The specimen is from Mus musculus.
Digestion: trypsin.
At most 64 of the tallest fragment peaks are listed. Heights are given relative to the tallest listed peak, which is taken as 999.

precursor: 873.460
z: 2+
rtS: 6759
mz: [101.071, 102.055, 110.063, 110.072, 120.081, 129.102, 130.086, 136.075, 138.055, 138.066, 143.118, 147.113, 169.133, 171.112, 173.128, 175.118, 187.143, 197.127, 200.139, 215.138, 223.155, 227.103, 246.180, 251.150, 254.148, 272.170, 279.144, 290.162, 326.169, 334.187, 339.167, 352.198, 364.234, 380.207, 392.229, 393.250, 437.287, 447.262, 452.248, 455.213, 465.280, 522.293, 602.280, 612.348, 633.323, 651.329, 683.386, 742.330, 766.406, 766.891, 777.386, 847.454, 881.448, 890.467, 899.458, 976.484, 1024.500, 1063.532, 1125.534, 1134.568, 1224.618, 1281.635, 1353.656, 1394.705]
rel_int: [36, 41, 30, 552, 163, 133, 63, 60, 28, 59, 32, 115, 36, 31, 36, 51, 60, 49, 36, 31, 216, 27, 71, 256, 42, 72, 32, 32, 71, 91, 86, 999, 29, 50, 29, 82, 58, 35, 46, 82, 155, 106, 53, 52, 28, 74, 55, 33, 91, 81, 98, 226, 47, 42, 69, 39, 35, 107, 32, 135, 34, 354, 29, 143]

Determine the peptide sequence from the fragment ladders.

The precursor at m/z 873.460, charge 2+, has a neutral mass of 1744.905 Da.

y ions in order from the C-terminus, measured from water plus a proton (19.018):
y1 147.113: +128.095 = K
y2 246.180: +99.067 = V
y3 393.250: +147.070 = F
y4 522.293: +129.043 = E
y5 651.329: +129.036 = E
y7 847.454: +196.125 = a gap, perhaps P + V
y8 976.484: +129.030 = E
y9 1063.532: +87.048 = S
y10 1134.568: +71.036 = A
y11 1281.635: +147.067 = F
y12 1394.705: +113.070 = L/I
Remaining mass between the last y ion and MH+: 351.21 = a gap, left open

b ladder, starting at 1.007 for a proton, read from the N-terminus:
b2 215.138: +214.131 = a gap, perhaps L/I + T
b3 352.198: +137.060 = H
b4 465.280: +113.082 = L/I
b5 612.348: +147.068 = F
b6 683.386: +71.038 = A
b8 899.458: +216.072 = a gap, perhaps D + T, or E + S
b ion 1224.618: +325.160 = a gap, left open
b ion 1353.656: +129.038 = E
Interval from the last b ion to the full peptide (MH+ less H2O): 374.25 = a gap, left open

Sequence with mass gaps: (214.131 Da)HLFASE(196.125 Da)EEFVK. Mass does not tell L from I, so L stands for either.

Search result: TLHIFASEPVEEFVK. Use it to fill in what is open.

214.131 Da is TL, whose residues add up to 214.132.
196.125 Da is PV, whose residues add up to 196.121.
The peptide's calculated mass is 1744.904 Da.

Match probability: 0.99
Annotated peaks: 102.055: imm(E), 110.072: imm(H), 120.081: imm(F), 129.102: y1-H2O+, 130.086: y1-NH3+, 147.113: y1+, 187.143: a2+, 197.127: b2-H2O+, 215.138: b2+, 223.155: internal-LH-CO, 227.103: internal-EP, 246.180: y2+, 251.150: internal-LH, 326.169: internal-EPV, 334.187: b3-H2O+, 352.198: b3+, 364.234: internal-LHI, 393.250: y3+, 437.287: a4+, 455.213: internal-EPVE, 465.280: b4+, 522.293: y4+, 602.280: internal-PVEEF, 612.348: b5+, 633.323: y5-H2O+, 651.329: y5+, 683.386: b6+, 766.406: y13++, 847.454: y7+, 881.448: b8-H2O+, 899.458: b8+, 976.484: y8+, 1063.532: y9+, 1134.568: y10+, 1224.618: b11+, 1281.635: y11+, 1353.656: b12+, 1394.705: y12+